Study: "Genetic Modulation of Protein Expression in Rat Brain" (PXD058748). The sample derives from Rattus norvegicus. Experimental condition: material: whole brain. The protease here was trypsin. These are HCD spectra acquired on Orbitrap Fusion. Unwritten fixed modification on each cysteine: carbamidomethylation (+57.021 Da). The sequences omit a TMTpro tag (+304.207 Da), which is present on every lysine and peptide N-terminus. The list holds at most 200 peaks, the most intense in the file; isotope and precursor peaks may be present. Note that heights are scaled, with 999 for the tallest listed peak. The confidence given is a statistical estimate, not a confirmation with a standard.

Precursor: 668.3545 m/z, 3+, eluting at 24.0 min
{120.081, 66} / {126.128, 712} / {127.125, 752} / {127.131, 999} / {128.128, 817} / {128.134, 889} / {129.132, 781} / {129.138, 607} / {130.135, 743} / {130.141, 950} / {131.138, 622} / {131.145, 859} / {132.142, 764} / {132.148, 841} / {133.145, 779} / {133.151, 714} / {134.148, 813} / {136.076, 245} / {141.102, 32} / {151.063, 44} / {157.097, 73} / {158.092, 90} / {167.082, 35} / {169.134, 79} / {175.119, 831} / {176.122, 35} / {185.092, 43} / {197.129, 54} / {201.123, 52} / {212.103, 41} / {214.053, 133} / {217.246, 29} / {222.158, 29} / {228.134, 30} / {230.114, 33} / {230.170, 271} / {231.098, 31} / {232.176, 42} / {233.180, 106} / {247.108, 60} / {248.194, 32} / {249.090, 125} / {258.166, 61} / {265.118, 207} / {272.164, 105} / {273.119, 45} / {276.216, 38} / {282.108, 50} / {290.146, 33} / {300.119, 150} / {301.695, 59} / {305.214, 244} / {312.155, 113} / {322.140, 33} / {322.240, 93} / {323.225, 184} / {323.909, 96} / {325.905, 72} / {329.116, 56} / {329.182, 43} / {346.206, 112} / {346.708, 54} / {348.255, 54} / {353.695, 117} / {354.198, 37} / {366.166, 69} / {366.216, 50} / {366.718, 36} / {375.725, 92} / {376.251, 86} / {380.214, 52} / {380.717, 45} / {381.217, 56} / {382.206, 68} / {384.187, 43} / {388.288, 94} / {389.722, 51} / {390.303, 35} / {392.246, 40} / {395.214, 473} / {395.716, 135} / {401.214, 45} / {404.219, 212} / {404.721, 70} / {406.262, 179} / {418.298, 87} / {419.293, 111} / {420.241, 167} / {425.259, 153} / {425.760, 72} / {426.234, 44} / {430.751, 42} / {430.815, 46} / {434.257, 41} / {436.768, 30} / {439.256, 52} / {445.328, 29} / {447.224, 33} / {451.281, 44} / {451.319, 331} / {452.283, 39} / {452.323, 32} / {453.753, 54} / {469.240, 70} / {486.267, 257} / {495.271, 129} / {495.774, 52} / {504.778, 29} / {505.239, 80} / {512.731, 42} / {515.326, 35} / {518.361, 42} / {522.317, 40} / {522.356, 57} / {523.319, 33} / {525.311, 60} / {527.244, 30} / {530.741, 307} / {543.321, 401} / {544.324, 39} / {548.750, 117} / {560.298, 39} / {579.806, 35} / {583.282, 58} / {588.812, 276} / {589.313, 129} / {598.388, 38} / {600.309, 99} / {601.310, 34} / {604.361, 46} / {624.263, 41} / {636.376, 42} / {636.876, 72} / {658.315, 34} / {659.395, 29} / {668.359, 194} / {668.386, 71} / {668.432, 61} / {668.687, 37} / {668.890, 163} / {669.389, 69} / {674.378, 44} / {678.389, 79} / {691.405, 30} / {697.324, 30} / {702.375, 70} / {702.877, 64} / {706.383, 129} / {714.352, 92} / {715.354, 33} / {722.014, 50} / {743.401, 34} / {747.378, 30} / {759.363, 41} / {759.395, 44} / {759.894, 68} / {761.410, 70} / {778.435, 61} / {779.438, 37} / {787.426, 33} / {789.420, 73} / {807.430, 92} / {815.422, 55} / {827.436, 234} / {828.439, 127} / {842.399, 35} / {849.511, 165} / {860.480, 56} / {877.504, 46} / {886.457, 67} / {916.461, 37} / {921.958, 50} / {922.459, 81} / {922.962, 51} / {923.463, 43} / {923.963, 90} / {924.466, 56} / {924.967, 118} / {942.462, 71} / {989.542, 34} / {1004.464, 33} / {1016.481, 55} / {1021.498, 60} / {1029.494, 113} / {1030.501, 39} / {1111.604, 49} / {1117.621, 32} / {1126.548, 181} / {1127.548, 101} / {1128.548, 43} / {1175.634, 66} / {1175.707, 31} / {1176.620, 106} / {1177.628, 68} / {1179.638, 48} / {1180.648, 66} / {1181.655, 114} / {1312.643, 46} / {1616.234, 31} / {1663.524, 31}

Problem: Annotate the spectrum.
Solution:
ion	m/z
reporter ion	126.128
reporter ion	127.125
reporter ion	127.131
reporter ion	128.128
reporter ion	128.134
reporter ion	129.132
reporter ion	129.138
reporter ion	130.135
reporter ion	130.141
reporter ion	131.138
reporter ion	131.145
reporter ion	132.142
reporter ion	132.148
reporter ion	133.145
reporter ion	133.151
reporter ion	134.148
y1-NH3	158.092
y1	175.119
y1 13C	176.122
y2-NH3	273.119
internal-PSD-H2O	282.108
y2	290.146
internal-PSD	300.119
tag ion	305.214
internal-PVD	312.155
b3++	346.206
b3++ 13C	346.708
b4++	389.722
b5++	439.256
y4-NH3	469.240
y4	486.267
internal-PSDIN	527.244
b8-H2O++	579.806
y5-NH3	583.282
b8++	588.812
b8++ 13C	589.313
y5	600.309
y5 13C	601.310
b3-NH3	674.378
b3	691.405
y6-NH3	697.324
b10++	702.375
b10++ 13C	702.877
y6	714.352
y6 13C	715.354
b11++	759.395
b11++ 13C	759.894
b4-NH3	761.410
b4	778.435
b4 13C	779.438
y7	827.436
y7 13C	828.439
a5	849.511
b5-NH3	860.480
b5	877.504
y8	942.462
y9	1029.494
y9 13C	1030.501
y10	1126.548
y10 13C	1127.548
y10 13C2	1128.548
b8	1176.620
b8 13C	1177.628
y12	1312.643

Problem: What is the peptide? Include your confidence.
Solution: RTESVPSDINNPVDR - 99%

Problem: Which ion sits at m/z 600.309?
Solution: That's y5 at m/z 600.309, in other words the last 5 residues (NPVDR), charge 1+.

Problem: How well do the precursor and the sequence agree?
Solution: The mass error is +0.6 ppm, as the calculated m/z is 668.3541.